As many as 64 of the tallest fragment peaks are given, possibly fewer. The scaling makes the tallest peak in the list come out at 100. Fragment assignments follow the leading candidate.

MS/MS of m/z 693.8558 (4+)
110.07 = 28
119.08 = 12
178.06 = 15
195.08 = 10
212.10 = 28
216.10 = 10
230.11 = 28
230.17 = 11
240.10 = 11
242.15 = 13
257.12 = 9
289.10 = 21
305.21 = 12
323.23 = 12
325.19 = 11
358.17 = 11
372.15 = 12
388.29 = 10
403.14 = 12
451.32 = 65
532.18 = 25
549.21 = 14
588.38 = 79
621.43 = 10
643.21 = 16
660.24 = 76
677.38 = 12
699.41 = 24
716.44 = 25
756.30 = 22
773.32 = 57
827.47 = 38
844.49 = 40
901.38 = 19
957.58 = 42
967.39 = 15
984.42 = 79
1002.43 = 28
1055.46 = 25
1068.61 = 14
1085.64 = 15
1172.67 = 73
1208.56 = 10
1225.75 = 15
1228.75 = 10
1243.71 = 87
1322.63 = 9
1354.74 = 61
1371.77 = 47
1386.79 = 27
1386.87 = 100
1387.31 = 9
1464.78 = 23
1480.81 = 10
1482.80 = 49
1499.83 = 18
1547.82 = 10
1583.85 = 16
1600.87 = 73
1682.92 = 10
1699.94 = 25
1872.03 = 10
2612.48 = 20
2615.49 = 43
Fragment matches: y1 (451.32), y2 (588.38), y3 (716.44), y4 (844.49), y5 (957.58), y6 (1085.64), y7 (1172.67), y8 (1243.71), y9 (1371.77), y10 (1499.83), y11 (1600.87), y12 (1699.94), y14 (1872.03), b2 (289.10), b3 (403.14), b4 (532.18), b5 (660.24), b6 (773.32), b7 (901.38), b8 (1002.43), y3-NH3 (699.41), y4-NH3 (827.47), y6-NH3 (1068.61), y9-NH3 (1354.74), y9-H2O^2+ (677.38), y10-NH3 (1482.80), y11-NH3 (1583.85), y12-NH3 (1682.92), b5-NH3 (643.21), b6-NH3 (756.30), b8-H2O (984.42), b9-H2O (1055.46), internal-QT-H2O (212.10), internal-SQ (216.10), internal-QT (230.11), internal-QL (242.15), internal-QQ (257.12), internal-TQQ (358.17), internal-QNE (372.15), H immonium (110.07), whole tag (305.21)
Best match: C(cam)QNEQLQTAVTQQASQIQQHK(tmtpro), confident
Modifications: carbamidomethylation on C1 and a TMTpro tag on K21; Theoretical neutral mass: 2771.3945 Da; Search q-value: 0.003; Protein match: General vesicular transport factor p115 (Uso1, P41542); Observed mass: 2771.394 Da

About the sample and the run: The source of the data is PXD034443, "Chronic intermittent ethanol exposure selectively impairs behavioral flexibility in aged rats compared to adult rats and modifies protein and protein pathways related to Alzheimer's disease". Species: Rattus norvegicus. Experimental condition: material: hippocampus; time: aged (70 weeks old at start); tmt mix: ethanol gavage and water gavage rats; fraction: 16. The peptides come from proteins digested with trypsin. Instrument for these spectra: Q Exactive HF.